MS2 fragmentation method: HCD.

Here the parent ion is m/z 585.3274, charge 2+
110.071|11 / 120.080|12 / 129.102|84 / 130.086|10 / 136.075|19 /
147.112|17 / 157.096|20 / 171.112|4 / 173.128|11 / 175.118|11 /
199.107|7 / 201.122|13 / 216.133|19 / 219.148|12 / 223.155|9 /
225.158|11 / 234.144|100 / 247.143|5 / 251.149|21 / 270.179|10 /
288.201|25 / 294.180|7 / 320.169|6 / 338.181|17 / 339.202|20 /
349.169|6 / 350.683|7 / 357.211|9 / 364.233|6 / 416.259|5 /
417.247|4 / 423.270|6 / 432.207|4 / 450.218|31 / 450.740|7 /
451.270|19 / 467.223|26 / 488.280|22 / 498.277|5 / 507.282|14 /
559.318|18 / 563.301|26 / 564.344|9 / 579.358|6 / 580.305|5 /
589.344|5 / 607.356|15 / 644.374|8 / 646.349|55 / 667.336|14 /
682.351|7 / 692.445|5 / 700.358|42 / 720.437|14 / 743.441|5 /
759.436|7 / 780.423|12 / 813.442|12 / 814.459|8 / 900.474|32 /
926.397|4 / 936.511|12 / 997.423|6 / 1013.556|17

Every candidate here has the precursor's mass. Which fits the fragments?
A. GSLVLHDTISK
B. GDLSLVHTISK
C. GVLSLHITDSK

GVLSLHITDSK (C). Compare the matched b and y ions: 9 for A, 3 for B and 18 for C.

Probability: 99%
Explained peaks: 110.071 imm. H; 129.102 a2; 130.086 y1-17; 147.112 y1; 157.096 b2; 173.128 internal LS-28; 201.122 internal LS; 216.133 y2-18; 223.155 internal LH-28; 234.144 y2; 251.149 internal LH; 270.179 b3; 320.169 internal SLH-18; 338.181 internal SLH; 339.202 b4-18; 349.169 y3; 350.683 y6^2+; 357.211 b4; 364.233 internal LHI; 432.207 y4-18; 450.218 y4; 450.740 y8^2+; 467.223 internal HITD; 498.277 y9-18^2+; 507.282 y9^2+; 563.301 y5; 579.358 a6; 589.344 b6-18; 607.356 b6; 682.351 y6-18; 692.445 a7; 700.358 y6; 720.437 b7; 813.442 y7; 900.474 y8; 936.511 b9; 1013.556 y9